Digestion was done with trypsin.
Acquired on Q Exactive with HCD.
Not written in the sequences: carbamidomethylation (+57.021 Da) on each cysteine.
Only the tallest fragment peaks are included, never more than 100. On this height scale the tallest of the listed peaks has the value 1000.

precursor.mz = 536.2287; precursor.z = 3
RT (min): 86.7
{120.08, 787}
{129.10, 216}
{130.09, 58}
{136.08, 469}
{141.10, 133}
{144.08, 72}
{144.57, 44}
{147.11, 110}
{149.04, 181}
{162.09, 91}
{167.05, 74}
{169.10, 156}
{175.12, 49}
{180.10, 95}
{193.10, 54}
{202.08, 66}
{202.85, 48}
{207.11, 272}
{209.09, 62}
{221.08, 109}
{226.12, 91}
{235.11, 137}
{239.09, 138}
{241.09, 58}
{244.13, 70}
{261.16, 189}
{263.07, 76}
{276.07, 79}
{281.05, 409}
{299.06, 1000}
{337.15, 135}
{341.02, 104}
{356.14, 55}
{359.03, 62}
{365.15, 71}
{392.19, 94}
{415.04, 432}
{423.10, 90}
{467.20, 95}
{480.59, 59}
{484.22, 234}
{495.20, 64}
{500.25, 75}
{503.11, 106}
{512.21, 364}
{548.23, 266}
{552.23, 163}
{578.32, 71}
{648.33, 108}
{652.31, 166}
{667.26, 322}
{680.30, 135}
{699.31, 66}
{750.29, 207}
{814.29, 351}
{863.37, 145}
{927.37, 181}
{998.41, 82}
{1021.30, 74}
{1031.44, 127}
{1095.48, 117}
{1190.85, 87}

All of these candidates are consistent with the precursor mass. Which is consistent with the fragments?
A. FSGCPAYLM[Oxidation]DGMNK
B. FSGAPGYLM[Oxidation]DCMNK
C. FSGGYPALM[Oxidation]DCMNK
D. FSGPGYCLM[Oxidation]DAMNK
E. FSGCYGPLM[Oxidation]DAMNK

Select C (FSGGYPALM[Oxidation]DCMNK). Per candidate, the matched b and y ions number 4 for A, 9 for B, 12 for C, 5 for D and 4 for E.

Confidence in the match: very high, 99%
Marked peaks: 120.08 (Imm-F), 136.08 (Imm-Y), 512.21 (b5), 814.29 (y6), 667.26 (y5), 207.11 (a2), 548.23 (y9²⁺), 484.22 (a5), 129.10 (y1-H2O), 750.29 (y6-CH4SO), 261.16 (y2), 927.37 (y7), 652.31 (a7), 552.23 (y4), 169.10 (internal PA), 863.37 (y7-CH4SO), 235.11 (b2), 680.30 (b7), 141.10 (internal PA-CO), 147.11 (y1), 392.19 (y3), 423.10 (internal M[Oxidation]DC), 998.41 (y8), 276.07 (internal DC), 263.07 (internal M[Oxidation]D), 365.15 (internal SGGY), 244.13 (y2-NH3), 202.08 (internal SGG), 130.09 (y1-NH3)